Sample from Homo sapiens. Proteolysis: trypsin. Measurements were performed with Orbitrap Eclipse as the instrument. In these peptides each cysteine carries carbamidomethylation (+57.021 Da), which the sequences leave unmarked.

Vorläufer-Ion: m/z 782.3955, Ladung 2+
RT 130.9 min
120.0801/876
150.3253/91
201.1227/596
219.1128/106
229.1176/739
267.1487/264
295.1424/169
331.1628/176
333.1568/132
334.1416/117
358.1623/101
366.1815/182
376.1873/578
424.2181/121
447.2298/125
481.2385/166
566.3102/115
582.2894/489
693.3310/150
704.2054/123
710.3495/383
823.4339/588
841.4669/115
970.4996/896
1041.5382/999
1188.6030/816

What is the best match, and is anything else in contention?
DLFFAFLQTGNYK (0.99)

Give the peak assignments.
y3 = 424.2181, y4 = 481.2385, y5 = 582.2894, y6 = 710.3495, y7 = 823.4339, y8 = 970.4996, y9 = 1041.5382, y10 = 1188.6030, b2 = 229.1176, b3 = 376.1873, y6-NH3 = 693.3310, a2 = 201.1227, internal FA = 219.1128, internal FF-CO = 267.1487, internal FF = 295.1424, internal FFA = 366.1815, immonium F = 120.0801